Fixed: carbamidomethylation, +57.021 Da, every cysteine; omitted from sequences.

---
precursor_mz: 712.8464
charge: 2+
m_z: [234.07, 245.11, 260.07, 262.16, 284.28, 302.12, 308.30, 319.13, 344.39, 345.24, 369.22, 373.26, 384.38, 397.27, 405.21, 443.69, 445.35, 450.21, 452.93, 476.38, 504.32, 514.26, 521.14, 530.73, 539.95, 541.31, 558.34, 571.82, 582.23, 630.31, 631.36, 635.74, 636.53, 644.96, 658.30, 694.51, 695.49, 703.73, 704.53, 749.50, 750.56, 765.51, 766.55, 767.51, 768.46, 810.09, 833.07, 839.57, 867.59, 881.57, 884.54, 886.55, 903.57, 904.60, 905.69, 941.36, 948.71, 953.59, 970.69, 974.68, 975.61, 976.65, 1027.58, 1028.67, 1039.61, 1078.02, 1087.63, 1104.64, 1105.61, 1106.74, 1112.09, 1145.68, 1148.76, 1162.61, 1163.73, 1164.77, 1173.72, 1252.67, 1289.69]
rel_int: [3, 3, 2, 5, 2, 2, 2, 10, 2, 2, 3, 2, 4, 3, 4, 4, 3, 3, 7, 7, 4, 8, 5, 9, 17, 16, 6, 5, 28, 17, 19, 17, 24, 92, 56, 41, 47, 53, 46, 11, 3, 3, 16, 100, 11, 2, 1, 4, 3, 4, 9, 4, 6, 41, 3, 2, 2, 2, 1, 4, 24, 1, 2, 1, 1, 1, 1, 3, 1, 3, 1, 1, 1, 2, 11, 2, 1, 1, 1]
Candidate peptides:
1. NFGMAHPEGYR(+10)K(+8) (prob. 99%)
PTMs: a heavy SILAC label on R11 and a heavy SILAC label on K12
Molecular formula: C50[13C]12H91N13[15N]6O17S
Precursor mass error: -0.2 ppm
Share of listed intensity explained: 53%
Source protein: Acetyl-coenzyme A carboxylase carboxyl transferase subunit alpha (accA, A6QHN4)
Neutral mass: 1423.678 Da
Identified fragments: a2 234.07 | b2-NH3 245.11 | b2 262.16 | b3-NH3 302.12 | b3 319.13 | y6²⁺ 384.38 | b4 450.21 | y7²⁺ 452.93 | b5-NH3 504.32 | b5 521.14 | y4 541.31 | y10²⁺ 582.23 | a6 630.31 | b11²⁺ 635.74 | b6 658.30 | parent-H2O²⁺ 703.73 | y6-H2O 749.50 | y6 767.51 | y6 13C 768.46 | b8-NH3 867.59 | b8 884.54 | y7-H2O 886.55 | y7 904.60 | y7 13C 905.69 | b9 941.36 | y8 975.61 | y8 13C 976.65 | b10 1104.64 | b10 13C 1105.61 | y9 1106.74 | y10 1163.73 | y10 13C 1164.77

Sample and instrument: This one is from Staphylococcus aureus subsp. aureus str. Newman. enzyme=trypsin. Low-resolution MS/MS; allow 0.5 m/z on fragment masses.